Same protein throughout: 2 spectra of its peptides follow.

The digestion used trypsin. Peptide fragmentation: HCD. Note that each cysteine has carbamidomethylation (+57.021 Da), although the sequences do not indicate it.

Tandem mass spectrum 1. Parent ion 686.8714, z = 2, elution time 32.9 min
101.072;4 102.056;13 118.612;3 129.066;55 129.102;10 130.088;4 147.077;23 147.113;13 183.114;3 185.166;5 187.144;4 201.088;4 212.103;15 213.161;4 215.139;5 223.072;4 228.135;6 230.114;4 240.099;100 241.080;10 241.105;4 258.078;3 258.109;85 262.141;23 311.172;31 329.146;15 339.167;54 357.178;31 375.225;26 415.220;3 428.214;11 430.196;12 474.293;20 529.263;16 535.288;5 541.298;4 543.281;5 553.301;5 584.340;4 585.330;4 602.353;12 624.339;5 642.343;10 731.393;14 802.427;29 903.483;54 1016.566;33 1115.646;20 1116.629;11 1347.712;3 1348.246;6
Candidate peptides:
1. EQVLTAEQVIDK: secure
Peak assignments:
| m/z | ion |
|---|---|
| 147.11 | y1 +K |
| 262.14 | y2 +D |
| 375.23 | y3 +I |
| 474.29 | y4 +V |
| 602.35 | y5 +Q |
| 731.39 | y6 +E |
| 802.43 | y7 +A |
| 903.48 | y8 +T |
| 1016.57 | y9 +L |
| 1115.65 | y10 +V |
| 258.11 | b2 +EQ |
| 357.18 | b3 +V |
| 642.34 | b6 +LTA |
| 129.10 | y1-H2O |
| 130.09 | y1-NH3 |
| 584.34 | y5-H2O |
| 585.33 | y5-NH3 |
| 240.10 | b2-H2O |
| 241.08 | b2-NH3 |
| 339.17 | b3-H2O |
| 553.30 | b5-H2O |
| 624.34 | b6-H2O |
| 102.06 | a1 |
| 230.11 | a2 |
| 185.17 | int(VL-CO) |
| 187.14 | int(LT-CO) |
| 201.09 | int(AE) |
| 213.16 | int(VL) |
| 215.14 | int(LT) |
| 228.14 | int(QV) |
| 329.15 | int(AEQ) |
| 415.22 | int(LTAE) |
| 428.21 | int(AEQV) |
| 430.20 | int(TAEQ) |
| 101.07 | imm(Q) |

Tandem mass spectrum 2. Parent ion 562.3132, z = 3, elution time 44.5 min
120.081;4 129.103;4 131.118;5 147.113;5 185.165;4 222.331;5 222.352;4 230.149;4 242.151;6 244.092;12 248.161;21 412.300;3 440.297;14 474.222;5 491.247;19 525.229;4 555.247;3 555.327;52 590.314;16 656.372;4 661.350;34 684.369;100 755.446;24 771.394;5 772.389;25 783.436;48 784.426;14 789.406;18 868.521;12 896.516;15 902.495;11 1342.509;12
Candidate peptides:
1. RGLLN(+0.98)EVLQAVNETK: secure
Peak assignments:
| m/z | ion |
|---|---|
| 147.11 | y1 +K |
| 248.16 | y2 +T |
| 491.25 | y4 +NE |
| 590.31 | y5 +V |
| 661.35 | y6 +A |
| 789.41 | y7 +Q |
| 902.50 | y8 +L |
| 440.30 | b4 |
| 555.33 | b5 +N(+0.98) |
| 684.37 | b6 +E |
| 783.44 | b7 +V |
| 896.52 | b8 +L |
| 129.10 | y1-H2O |
| 230.15 | y2-H2O |
| 474.22 | y4-NH3 |
| 771.39 | y7-H2O |
| 772.39 | y7-NH3 |
| 412.30 | a4 |
| 656.37 | a6 |
| 755.45 | a7 |
| 868.52 | a8 |
| 242.15 | int(LQ) |
| 244.09 | int(NE) |

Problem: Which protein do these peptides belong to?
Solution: GTP pyrophosphokinase (relA, O54408).

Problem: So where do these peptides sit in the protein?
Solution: EQVLTAEQVIDK (4-15), RGLLNEVLQAVNETK (669-683).

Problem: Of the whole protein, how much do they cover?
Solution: 27 of 734 residues covered (4%).